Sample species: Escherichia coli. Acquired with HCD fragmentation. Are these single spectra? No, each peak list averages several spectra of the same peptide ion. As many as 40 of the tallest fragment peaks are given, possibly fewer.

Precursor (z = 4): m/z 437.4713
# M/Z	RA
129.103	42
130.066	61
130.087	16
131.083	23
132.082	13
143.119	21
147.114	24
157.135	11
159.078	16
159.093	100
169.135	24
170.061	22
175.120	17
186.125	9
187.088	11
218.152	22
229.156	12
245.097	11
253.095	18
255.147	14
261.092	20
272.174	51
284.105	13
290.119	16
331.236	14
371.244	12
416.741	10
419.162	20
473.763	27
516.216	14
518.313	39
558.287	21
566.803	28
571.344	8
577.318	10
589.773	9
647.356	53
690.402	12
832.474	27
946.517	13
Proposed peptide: SAMEPVWNGKEFVPR (very strong, 99%)
Modifications: none; Explained intensity: 59%; Cleavages seen: 12 of 14; Source protein: Dihydrolipoyllysine-residue acetyltransferase component of pyruvate dehydrogenase complex (aceF, P06959); Protein's organism: Escherichia coli
Peak identities: 175.120 y1, 272.174 y2, 371.244 y3, 186.125 y3++, 518.313 y4, 647.356 y5, 832.474 y7, 416.741 y7++, 946.517 y8, 473.763 y8++, 566.803 y9++, 159.078 b2, 290.119 b3, 419.162 b4, 516.216 b5, 255.147 y2-NH3, 558.287 y9-NH3++, 131.083 a2, 261.092 int. ME, 159.093 Imm-W